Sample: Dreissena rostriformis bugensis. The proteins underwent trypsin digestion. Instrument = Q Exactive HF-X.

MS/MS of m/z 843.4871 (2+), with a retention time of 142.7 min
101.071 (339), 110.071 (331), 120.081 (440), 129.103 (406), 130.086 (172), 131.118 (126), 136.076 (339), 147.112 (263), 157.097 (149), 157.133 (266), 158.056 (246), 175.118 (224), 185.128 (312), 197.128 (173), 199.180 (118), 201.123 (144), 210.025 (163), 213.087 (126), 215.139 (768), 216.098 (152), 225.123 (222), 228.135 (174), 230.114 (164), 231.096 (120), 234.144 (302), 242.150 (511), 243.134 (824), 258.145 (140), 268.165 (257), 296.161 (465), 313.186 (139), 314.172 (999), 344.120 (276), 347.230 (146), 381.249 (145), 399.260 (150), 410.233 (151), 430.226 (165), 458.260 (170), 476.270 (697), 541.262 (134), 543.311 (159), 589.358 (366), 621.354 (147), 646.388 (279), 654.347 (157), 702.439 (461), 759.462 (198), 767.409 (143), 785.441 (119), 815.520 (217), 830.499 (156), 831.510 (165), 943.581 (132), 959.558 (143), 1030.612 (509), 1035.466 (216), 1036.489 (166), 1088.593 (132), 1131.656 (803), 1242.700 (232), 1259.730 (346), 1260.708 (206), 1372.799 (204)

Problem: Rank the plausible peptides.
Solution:
#1 ELALQTSQILIELSK [near certain]

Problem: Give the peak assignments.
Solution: immonium Q 101.07; y1-H2O 129.10; y1-NH3 130.09; y1 147.11; internal-LA-CO 157.13; internal-LA 185.13; internal-LS 201.12; a2 215.14; internal-SQ 216.10; b2-H2O 225.12; internal-QT 230.11; y2 234.14; internal-LQ 242.15; b2 243.13; b3-H2O 296.16; internal-ALQ 313.19; b3 314.17; y3 347.23; y7-H2O²⁺ 399.26; internal-LQTS 430.23; y4-H2O 458.26; y4 476.27; y5 589.36; y11-H2O²⁺ 621.35; y6 702.44; y7 815.52; y8 943.58; y9 1030.61; y10 1131.66; y11-NH3 1242.70; y11 1259.73; y12 1372.80